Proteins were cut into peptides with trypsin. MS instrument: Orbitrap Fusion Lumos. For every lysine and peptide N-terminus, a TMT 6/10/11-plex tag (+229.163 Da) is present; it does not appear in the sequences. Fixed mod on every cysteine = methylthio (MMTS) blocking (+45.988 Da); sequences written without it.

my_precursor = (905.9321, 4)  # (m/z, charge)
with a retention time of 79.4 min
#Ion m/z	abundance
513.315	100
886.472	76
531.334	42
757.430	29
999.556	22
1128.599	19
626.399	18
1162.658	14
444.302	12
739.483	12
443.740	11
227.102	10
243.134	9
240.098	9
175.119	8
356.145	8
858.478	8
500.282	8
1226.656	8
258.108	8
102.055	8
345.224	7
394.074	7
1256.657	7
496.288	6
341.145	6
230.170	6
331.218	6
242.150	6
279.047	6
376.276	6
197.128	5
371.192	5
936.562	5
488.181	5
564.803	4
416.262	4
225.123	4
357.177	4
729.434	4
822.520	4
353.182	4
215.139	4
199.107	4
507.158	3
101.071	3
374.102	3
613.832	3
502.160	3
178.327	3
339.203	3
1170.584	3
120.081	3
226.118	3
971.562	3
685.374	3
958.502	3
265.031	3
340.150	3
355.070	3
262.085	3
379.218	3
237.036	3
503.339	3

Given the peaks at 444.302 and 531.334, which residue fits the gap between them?
The gap amounts to 87.032; the matching residue is serine (S) at residue mass 87.032.

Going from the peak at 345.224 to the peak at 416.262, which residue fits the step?
With a residue mass of 71.037, alanine (A) matches the gap of 71.038.

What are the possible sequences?
  TLSPEELEQLDCELQEM(ox)DPENM(ox)LLPAGLR (prob. 99%)

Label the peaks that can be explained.
101.071 -> imm(Q); 102.055 -> imm(E); 175.119 -> y1; 199.107 -> internal PE-CO; 215.139 -> internal EL-CO; 225.123 -> internal EL-H2O; 226.118 -> internal PAG; 227.102 -> internal PE; 230.170 -> tag ion; 237.036 -> internal DC-CO; 240.098 -> internal EQ-H2O; 242.150 -> internal QL; 243.134 -> internal EL; 258.108 -> internal EQ; 262.085 -> internal NM(ox); 265.031 -> internal DC; 279.047 -> internal CE; 331.218 -> b1; 339.203 -> internal LPAG; 341.145 -> internal PEN; 345.224 -> y3; 353.182 -> internal LEQ-H2O; 356.145 -> internal PEE; 357.177 -> internal QLD; 371.192 -> internal LEQ; 394.074 -> internal DCE; 416.262 -> y4; 444.302 -> b2; 488.181 -> internal PENM(ox); 496.288 -> y5-NH3; 503.339 -> a3; 507.158 -> internal LDCE; 513.315 -> y5; 531.334 -> b3; 613.832 -> y11++; 626.399 -> y6; 729.434 -> a5; 739.483 -> y7; 757.430 -> b5; 822.520 -> y8-CH4SO; 858.478 -> a6; 886.472 -> b6; 936.562 -> y9-CH4SO; 971.562 -> a7; 999.556 -> b7; 1128.599 -> b8; 1162.658 -> y11-CH4SO; 1226.656 -> y11; 1256.657 -> b9

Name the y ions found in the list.
y1, y3, y4, y5, y6, y7 and y11.

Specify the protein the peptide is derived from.
Tropomodulin-4 (Tmod4, Q9JLH8), residues 22 to 50.